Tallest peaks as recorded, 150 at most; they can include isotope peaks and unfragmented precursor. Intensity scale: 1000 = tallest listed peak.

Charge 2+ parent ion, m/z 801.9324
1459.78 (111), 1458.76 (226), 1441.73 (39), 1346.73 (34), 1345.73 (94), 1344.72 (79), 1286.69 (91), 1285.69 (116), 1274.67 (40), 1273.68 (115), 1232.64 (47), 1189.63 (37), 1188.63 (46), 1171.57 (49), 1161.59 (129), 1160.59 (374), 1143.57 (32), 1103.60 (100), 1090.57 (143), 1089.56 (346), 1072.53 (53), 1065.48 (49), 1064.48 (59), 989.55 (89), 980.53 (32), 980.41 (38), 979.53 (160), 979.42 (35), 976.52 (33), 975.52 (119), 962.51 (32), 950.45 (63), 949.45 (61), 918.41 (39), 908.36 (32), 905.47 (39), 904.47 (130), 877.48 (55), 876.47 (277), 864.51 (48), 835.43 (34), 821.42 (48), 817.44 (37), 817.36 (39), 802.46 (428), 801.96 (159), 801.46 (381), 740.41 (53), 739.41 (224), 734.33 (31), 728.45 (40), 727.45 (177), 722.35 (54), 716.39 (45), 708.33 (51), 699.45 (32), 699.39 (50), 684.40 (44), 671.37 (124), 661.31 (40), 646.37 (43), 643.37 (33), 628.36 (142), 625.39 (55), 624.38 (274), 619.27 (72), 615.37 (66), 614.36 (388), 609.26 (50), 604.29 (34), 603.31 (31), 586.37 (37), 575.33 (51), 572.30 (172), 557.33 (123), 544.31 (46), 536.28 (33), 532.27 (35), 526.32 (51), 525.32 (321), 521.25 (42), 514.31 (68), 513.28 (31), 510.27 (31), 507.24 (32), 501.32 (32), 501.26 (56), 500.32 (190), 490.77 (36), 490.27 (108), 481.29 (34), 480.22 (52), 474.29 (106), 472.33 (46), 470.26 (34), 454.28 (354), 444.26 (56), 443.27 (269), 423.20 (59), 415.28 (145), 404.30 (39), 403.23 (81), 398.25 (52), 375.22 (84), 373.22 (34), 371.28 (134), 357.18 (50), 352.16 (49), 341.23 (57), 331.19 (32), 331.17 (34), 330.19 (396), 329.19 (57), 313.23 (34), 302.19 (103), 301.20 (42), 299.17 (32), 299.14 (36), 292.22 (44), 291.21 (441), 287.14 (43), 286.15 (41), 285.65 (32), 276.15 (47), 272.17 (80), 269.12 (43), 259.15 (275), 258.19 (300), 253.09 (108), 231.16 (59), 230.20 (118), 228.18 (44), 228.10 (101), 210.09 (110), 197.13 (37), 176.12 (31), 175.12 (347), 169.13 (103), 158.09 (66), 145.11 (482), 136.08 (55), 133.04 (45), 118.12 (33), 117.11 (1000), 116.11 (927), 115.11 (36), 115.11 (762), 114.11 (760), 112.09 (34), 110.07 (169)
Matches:
1. [iTRAQ4plex]-NAIANASTLAEVER, probability 0.99
Modifications: an iTRAQ 4-plex tag on the N-terminus
Calculated monoisotopic mass: 1601.8495 Da
Precursor error: +0.5 ppm
Cleavages seen: 12 of 13
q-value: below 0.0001
Measured neutral mass: 1601.850 Da
Fragment assignments: [(175.12, "y1"), (403.23, "y3"), (532.27, "y4"), (603.31, "y5"), (716.39, "y6"), (817.44, "y7"), (904.47, "y8"), (975.52, "y9"), (1089.56, "y10"), (1160.59, "y11"), (1273.68, "y12"), (1344.72, "y13"), (259.15, "b1"), (330.19, "b2"), (443.27, "b3"), (514.31, "b4"), (628.36, "b5"), (699.39, "b6"), (158.09, "y1-NH3"), (286.15, "y2-H2O"), (287.14, "y2-NH3"), (1072.53, "y10-NH3"), (1143.57, "y11-NH3"), (231.16, "a1"), (302.19, "a2"), (415.28, "a3"), (299.17, "internal IAN"), (112.09, "Imm-R-NH3"), (145.11, "cleaved tag"), (114.11, "tag reporter"), (115.11, "tag reporter"), (115.11, "tag reporter"), (116.11, "tag reporter"), (117.11, "tag reporter"), (118.12, "tag reporter isotope"), (176.12, "y1 isotope"), (331.19, "b2 isotope"), (905.47, "y8 isotope"), (976.52, "y9 isotope"), (1090.57, "y10 isotope"), (1161.59, "y11 isotope"), (1274.67, "y12 isotope"), (1345.73, "y13 isotope"), (1346.73, "y13 2nd isotope")]

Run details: Sampled organism(s): Mus musculus. The sample: material: sperm; itraq mix: Cmtm4 knockout and wild type. Protease for the digest: trypsin. Acquisition was done on Q Exactive.